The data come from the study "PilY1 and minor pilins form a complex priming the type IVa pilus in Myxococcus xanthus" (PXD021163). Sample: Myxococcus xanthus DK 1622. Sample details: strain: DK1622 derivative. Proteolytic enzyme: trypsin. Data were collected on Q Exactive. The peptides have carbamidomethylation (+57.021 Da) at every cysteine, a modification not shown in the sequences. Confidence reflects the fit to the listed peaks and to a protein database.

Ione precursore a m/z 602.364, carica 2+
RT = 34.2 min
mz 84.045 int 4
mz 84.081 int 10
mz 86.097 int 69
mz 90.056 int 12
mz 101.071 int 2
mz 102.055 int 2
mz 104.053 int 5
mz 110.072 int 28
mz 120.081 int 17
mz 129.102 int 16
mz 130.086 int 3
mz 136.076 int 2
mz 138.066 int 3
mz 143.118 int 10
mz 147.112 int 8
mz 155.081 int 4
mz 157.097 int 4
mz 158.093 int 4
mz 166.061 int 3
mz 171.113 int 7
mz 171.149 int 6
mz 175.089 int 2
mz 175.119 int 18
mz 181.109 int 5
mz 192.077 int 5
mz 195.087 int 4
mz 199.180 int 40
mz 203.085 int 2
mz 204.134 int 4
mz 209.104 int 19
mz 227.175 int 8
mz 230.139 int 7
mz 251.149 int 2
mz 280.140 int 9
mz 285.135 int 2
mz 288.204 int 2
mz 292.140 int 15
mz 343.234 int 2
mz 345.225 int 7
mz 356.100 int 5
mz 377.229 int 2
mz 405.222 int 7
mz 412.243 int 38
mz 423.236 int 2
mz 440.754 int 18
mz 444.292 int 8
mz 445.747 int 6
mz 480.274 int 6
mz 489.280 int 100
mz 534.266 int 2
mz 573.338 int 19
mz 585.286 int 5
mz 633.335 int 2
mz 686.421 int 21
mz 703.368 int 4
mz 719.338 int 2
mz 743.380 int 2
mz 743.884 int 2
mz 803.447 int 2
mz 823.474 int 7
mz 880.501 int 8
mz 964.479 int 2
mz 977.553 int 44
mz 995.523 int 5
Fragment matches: 175.119 is y1 | 288.204 is y2 | 345.225 is y3 | 444.292 is y4 | 573.338 is y5 | 686.421 is y6 | 823.474 is y7 | 412.243 is y7++ | 880.501 is y8 | 440.754 is y8++ | 977.553 is y9 | 489.280 is y9++ | 227.175 is b2 | 158.093 is y1-NH3 | 480.274 is y9-H2O++ | 199.180 is a2 | 129.102 is int(VG-CO) | 143.118 is int(GI-CO) | 155.081 is int(PG) | 157.097 is int(VG) | 171.113 is int(GI) | 195.087 is int(GH) | 251.149 is int(HL) | 292.140 is int(PGH) | 405.222 is int(IPGH) | 534.266 is int(PGHLE) | 633.335 is int(PGHLEV) | 84.045 is Imm-E-H2O | 86.097 is Imm-L/I | 102.055 is Imm-E | 110.072 is Imm-H
Best candidate: LIPGHLEVGIR [confident]
PTMs: none
Intensity explained: 76%
Cleavages seen: 9 of 10
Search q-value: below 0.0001
Source protein: Alginate export domain-containing protein (MXAN_5375, Q1D1E8)
Organism: Myxococcus xanthus
Precursor neutral mass: 1202.713 Da
Order not shown by the fragments: none